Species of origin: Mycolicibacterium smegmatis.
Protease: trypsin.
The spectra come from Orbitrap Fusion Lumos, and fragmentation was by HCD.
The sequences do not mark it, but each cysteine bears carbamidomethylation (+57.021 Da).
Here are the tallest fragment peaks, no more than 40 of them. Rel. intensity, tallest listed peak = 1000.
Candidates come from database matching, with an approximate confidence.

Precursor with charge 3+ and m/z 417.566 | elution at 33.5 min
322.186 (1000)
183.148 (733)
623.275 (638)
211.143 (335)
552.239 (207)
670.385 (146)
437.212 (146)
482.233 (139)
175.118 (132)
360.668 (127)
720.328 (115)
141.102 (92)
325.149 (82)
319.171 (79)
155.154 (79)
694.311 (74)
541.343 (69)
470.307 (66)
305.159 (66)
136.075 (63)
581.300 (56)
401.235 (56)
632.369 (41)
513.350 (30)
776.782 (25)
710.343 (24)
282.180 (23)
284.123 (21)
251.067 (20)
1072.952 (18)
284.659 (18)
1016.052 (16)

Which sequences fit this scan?
RSLLAEVYSGR
Conf.: 0.99

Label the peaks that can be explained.
136.075 [Y immonium], 175.118 [y1], 319.171 [y3], 470.307 [b4], 482.233 [y4], 513.350 [a5], 541.343 [b5], 581.300 [y5], 670.385 [b6], 710.343 [y6]

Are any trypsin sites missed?
1, namely after R1.

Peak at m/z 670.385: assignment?
m/z 670.385 is labelled b6, which refers to the first 6 residues (RSLLAE), charge 1+.